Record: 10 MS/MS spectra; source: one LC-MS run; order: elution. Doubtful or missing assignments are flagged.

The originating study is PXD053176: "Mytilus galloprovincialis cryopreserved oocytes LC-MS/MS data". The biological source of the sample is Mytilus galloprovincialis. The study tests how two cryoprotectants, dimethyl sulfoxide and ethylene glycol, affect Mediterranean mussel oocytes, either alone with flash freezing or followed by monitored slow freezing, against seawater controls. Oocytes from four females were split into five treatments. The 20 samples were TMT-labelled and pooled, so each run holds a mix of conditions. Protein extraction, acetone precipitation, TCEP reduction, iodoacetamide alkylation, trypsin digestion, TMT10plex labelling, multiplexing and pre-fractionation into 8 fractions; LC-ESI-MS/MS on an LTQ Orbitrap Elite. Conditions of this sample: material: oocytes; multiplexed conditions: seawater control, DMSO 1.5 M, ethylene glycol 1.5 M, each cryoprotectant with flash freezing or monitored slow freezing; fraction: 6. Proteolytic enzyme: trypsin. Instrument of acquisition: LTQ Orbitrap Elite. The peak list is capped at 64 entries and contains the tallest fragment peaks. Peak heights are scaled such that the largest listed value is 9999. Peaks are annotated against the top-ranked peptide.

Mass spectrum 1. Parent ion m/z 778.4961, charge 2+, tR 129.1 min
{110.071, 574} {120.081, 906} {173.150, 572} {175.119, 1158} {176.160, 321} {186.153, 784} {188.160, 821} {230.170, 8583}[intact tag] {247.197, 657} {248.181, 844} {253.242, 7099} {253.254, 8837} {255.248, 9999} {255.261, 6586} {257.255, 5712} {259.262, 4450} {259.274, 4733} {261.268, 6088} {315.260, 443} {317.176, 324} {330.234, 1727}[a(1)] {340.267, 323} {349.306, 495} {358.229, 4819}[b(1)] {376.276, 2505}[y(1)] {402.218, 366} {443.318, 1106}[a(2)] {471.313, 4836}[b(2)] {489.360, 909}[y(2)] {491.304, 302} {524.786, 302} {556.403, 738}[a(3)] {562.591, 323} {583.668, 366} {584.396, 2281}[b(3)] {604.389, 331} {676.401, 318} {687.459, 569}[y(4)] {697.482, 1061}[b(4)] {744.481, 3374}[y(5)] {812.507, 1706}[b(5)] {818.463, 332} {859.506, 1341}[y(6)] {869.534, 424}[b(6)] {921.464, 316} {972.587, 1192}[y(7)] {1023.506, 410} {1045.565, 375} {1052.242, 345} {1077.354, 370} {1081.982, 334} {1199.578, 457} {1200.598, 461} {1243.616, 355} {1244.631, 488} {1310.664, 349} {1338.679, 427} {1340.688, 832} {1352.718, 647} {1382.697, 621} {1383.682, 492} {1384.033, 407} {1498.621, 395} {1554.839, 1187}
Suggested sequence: (tmt)-QLILN(deam)GPTLK(tmt) (confidence 99%)
PTMs: a TMT 6/10/11-plex tag on the N-terminus, deamidation on N5 and a TMT 6/10/11-plex tag on K10; Bonds covered: 8 of 9; Taxon: Mytilus galloprovincialis

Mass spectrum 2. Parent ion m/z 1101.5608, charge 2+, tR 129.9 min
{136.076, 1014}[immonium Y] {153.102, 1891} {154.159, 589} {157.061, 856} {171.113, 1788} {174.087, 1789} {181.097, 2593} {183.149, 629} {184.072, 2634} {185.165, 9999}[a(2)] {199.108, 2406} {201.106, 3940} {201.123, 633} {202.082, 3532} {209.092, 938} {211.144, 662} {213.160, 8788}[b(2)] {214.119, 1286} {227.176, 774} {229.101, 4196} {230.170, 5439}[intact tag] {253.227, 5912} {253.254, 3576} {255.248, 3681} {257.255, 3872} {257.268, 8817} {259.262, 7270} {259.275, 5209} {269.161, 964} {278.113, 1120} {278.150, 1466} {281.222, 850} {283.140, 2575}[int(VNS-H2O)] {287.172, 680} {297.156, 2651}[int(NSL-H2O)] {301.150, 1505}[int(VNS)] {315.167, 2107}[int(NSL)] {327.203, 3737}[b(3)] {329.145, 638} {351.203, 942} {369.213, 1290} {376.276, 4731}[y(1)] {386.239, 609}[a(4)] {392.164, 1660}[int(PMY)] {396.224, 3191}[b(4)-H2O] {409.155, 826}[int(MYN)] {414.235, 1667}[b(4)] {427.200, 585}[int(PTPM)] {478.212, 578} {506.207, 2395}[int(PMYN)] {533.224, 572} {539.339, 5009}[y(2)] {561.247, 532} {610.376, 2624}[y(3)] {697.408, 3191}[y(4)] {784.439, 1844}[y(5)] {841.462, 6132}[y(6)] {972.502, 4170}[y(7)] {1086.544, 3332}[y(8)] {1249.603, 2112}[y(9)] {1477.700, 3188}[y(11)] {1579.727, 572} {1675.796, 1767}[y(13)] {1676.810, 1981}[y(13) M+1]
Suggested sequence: LVNSLPTPMYNMGSSAYK(tmt) (confidence 99%)
PTMs: a TMT 6/10/11-plex tag on K18; Bonds covered: 14 of 17

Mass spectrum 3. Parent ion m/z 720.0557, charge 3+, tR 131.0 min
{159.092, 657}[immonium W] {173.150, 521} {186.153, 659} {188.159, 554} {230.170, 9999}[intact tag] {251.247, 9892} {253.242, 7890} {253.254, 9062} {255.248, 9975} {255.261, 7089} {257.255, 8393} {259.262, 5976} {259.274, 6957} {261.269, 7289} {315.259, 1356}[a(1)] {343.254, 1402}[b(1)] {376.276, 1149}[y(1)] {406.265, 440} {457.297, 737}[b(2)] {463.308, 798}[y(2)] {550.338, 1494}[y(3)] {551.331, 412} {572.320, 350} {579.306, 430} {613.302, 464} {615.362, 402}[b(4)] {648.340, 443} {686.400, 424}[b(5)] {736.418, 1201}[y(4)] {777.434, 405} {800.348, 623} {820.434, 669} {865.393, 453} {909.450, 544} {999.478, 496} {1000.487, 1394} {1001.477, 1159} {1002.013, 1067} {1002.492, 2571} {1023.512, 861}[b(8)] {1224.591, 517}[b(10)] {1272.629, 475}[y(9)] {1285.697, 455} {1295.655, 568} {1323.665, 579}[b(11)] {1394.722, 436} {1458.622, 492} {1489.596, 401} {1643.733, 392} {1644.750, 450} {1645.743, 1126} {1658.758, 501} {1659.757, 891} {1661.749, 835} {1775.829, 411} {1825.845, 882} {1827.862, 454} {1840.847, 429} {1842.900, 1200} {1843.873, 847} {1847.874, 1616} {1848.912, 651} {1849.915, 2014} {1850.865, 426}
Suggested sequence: (tmt)-LNTGASIDSNVVWSSK(tmt) with a sodium ion in place of a proton (+21.982 Da) (unlocalised) (confidence 40%)

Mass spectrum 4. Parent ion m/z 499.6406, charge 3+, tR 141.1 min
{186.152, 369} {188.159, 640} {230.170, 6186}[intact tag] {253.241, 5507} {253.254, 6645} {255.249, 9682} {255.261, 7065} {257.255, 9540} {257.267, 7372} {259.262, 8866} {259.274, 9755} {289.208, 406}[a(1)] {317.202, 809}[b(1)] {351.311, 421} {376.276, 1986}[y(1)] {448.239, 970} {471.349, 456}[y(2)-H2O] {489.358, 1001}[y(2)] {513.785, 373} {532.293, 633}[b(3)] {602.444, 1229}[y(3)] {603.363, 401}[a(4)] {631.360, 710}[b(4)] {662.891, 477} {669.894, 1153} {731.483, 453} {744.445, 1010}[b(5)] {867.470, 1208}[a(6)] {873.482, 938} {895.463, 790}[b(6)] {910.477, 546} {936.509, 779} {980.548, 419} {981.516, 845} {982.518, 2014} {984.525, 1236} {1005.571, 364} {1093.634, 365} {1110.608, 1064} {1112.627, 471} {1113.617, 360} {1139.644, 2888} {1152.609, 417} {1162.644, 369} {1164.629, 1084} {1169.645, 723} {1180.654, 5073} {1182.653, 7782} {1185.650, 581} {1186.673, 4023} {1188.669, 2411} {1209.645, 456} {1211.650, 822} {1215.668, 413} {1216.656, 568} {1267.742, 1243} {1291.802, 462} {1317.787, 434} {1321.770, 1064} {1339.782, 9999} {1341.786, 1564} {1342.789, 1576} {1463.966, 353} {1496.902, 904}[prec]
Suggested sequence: (tmt)-SQSVLELLK(tmt) with a sodium ion in place of a proton (+21.982 Da) (unlocalised) (confidence 40%)

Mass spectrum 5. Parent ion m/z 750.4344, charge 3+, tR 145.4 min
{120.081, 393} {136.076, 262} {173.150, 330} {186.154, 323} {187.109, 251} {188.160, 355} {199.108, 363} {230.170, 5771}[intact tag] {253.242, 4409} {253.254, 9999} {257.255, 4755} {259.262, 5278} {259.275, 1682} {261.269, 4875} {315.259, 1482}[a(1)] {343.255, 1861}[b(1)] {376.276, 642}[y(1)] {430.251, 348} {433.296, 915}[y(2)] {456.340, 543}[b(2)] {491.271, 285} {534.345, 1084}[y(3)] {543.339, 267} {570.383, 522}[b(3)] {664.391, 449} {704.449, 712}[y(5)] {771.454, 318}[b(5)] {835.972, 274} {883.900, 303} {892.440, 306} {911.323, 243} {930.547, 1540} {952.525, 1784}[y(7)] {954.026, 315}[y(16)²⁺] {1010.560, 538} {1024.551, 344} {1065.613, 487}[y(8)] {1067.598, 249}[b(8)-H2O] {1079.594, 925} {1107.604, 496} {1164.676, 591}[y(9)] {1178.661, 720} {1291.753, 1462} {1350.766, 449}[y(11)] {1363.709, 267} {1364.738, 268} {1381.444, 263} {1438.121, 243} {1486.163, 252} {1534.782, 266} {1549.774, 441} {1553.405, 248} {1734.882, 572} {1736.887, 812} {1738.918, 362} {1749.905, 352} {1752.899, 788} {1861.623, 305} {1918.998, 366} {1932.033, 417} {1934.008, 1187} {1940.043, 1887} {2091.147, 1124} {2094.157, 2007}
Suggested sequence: (tmt)-ILNSNQSVVIPEGLTGK(tmt) with a sodium ion in place of a proton (+21.982 Da) (unlocalised) (confidence 90%)
Taxon: Mytilus galloprovincialis

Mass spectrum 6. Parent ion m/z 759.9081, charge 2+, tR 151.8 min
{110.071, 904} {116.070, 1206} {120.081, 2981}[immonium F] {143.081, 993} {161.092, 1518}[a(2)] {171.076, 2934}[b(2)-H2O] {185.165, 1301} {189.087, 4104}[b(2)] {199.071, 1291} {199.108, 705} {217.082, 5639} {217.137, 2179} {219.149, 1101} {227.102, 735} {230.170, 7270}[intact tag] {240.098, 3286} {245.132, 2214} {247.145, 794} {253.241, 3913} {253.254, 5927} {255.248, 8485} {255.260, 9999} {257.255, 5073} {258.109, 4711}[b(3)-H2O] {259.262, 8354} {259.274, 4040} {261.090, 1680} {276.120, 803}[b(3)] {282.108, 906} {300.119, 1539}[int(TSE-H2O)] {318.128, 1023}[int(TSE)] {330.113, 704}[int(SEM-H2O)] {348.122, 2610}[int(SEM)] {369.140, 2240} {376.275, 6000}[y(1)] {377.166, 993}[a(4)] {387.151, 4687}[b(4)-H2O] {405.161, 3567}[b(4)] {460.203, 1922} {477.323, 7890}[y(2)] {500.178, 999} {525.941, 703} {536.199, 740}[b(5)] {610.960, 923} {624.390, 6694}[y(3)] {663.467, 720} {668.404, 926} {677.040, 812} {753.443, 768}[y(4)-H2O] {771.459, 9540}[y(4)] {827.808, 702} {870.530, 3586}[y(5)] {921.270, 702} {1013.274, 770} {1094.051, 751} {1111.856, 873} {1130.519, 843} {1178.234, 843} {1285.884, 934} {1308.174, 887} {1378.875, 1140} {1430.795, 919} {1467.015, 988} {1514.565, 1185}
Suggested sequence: STSEMLVFFTK(tmt) (confidence 99%)
PTMs: a TMT 6/10/11-plex tag on K11; Bonds covered: 9 of 10

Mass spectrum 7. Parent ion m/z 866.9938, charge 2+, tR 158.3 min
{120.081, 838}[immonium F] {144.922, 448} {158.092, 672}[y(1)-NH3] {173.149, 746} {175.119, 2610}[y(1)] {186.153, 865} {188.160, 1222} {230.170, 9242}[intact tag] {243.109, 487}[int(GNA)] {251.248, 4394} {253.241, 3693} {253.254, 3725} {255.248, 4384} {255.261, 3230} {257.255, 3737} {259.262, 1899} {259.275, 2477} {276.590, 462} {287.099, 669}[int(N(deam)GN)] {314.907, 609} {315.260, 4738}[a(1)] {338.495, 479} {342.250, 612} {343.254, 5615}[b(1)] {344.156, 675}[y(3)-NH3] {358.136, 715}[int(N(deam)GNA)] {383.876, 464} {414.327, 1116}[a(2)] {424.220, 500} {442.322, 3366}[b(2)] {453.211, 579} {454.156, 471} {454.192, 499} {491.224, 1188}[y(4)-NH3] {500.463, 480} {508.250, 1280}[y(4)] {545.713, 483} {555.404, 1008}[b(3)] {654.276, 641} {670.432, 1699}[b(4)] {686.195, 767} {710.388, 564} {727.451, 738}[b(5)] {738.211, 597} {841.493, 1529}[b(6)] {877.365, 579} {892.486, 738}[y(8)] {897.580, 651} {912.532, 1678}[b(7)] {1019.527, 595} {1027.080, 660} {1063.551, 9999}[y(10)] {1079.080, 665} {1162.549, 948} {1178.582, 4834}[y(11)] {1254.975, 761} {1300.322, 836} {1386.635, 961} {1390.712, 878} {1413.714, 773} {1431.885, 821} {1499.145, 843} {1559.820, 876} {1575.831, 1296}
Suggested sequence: (tmt)-LVIN(deam)GNAITVFGER (confidence 99%)
PTMs: a TMT 6/10/11-plex tag on the N-terminus and deamidation on N4; Bonds covered: 9 of 13

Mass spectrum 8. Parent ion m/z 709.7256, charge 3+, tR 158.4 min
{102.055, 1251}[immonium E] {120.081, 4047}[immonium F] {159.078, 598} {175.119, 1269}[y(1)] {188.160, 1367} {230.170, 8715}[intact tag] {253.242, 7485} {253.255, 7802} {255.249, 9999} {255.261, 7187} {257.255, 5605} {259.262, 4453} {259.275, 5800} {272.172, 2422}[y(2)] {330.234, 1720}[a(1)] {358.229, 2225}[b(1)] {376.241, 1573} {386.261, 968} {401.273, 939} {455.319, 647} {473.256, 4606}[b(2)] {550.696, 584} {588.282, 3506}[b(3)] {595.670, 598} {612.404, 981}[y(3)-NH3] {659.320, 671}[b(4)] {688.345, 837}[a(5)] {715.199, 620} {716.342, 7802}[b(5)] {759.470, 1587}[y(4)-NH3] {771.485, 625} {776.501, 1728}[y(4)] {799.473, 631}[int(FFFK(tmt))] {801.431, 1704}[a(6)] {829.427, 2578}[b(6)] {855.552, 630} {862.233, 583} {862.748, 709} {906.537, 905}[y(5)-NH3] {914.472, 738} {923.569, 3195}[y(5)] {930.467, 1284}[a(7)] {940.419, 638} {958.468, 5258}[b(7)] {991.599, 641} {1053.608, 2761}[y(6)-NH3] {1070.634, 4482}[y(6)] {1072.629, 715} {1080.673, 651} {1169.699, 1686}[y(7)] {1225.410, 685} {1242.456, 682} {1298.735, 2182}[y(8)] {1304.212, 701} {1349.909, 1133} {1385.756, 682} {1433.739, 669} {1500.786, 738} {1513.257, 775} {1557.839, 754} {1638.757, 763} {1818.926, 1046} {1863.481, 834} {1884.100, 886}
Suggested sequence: (tmt)-QN(deam)DAGLEVFFFK(tmt)PR (confidence 99%)
PTMs: a TMT 6/10/11-plex tag on the N-terminus, deamidation on N2 and a TMT 6/10/11-plex tag on K12; Bonds covered: 12 of 13; Taxon: Mytilus galloprovincialis

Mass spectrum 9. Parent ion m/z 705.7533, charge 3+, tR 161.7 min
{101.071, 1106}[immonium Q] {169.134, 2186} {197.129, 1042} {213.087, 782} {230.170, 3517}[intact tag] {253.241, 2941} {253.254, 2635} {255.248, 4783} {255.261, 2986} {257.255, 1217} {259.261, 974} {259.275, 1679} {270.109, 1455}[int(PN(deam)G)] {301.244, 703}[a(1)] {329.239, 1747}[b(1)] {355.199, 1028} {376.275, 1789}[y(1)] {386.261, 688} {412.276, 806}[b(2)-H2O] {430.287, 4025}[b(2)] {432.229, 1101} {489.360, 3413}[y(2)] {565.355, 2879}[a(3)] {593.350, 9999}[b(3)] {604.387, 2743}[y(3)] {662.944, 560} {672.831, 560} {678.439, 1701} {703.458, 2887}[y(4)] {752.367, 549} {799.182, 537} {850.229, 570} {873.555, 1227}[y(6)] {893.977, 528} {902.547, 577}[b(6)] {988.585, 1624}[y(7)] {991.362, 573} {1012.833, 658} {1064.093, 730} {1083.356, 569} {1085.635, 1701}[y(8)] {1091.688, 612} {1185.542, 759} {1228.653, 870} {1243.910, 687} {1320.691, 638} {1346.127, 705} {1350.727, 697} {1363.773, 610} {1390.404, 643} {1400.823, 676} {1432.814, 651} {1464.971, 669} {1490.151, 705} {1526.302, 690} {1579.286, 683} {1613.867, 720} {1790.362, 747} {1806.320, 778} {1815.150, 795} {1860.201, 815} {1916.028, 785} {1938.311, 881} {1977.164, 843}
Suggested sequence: (tmt)-VTYLPVQPN(deam)GIVDLK(tmt) (confidence 90%)
PTMs: a TMT 6/10/11-plex tag on the N-terminus, deamidation on N9 and a TMT 6/10/11-plex tag on K15; Bonds covered: 11 of 14; Taxon: Mytilus galloprovincialis

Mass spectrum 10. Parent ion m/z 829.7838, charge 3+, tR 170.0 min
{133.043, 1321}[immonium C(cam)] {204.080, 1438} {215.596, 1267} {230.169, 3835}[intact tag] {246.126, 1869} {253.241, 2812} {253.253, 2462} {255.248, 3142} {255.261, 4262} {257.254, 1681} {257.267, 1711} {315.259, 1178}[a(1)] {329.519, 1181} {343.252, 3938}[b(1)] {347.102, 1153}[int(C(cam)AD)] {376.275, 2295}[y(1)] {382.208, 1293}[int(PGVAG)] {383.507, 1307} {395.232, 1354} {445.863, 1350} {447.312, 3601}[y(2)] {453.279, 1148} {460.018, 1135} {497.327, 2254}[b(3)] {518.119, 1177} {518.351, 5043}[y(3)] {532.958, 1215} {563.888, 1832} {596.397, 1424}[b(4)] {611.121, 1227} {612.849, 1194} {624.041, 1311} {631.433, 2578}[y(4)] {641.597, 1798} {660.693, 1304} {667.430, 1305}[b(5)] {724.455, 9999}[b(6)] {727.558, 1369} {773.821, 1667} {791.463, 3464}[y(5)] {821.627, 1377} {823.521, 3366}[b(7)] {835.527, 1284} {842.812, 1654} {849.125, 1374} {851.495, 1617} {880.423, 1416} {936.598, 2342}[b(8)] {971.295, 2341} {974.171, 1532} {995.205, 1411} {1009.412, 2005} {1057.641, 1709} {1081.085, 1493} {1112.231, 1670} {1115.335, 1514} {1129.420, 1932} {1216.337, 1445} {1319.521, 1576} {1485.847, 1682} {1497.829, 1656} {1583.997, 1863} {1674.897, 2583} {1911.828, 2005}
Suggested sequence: (tmt)-LPGVAGVLC(cam)ADEN(deam)GLC(cam)LAAK(tmt) (confidence 90%)
PTMs: a TMT 6/10/11-plex tag on the N-terminus, carbamidomethylation on C9, deamidation on N13, carbamidomethylation on C16 and a TMT 6/10/11-plex tag on K20; Bonds covered: 12 of 19; Taxon: Mytilus galloprovincialis